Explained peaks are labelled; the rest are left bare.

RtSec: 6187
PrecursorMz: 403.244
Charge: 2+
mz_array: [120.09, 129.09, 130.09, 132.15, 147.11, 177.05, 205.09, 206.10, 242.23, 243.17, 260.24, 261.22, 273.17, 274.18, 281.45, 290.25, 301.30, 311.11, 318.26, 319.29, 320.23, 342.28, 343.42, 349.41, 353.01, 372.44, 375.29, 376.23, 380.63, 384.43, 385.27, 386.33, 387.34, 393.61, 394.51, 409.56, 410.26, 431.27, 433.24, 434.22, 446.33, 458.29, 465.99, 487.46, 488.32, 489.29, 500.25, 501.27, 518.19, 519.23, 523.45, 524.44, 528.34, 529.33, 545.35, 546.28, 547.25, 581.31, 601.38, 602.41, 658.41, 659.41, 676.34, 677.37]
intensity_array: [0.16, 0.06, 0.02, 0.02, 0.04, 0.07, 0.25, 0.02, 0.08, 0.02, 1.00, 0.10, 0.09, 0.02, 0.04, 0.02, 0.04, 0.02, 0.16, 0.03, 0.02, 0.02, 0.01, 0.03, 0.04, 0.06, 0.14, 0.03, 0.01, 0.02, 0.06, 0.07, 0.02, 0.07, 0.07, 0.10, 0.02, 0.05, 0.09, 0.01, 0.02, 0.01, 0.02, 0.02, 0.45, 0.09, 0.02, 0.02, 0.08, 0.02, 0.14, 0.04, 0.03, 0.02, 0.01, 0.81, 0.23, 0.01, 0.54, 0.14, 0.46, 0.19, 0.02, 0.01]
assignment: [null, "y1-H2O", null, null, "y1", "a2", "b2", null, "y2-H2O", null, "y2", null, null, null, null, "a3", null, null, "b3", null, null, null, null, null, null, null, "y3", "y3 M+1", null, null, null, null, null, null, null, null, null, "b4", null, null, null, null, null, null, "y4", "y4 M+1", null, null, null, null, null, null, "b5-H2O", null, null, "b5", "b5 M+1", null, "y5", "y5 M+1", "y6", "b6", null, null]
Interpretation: FGLLDIK
Conf.: very strong, 99%
Competing matches: none
PTMs: none
Chemical formula: C39H64N8O10
Explained intensity: 73%
Backbone bonds with an ion: 6 of 6
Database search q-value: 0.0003
Protein's organism: Magallana gigas
Observed mass: 804.473 Da
Order taken from the database: none

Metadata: Source organism: Magallana gigas. The sample: material: gill mitochondria; extract: phosphoprotein-enriched mitochondrial proteins. The proteins were cleaved with trypsin. Precursor fragmentation: CID. The fragment scans are low resolution (about ±0.5 m/z).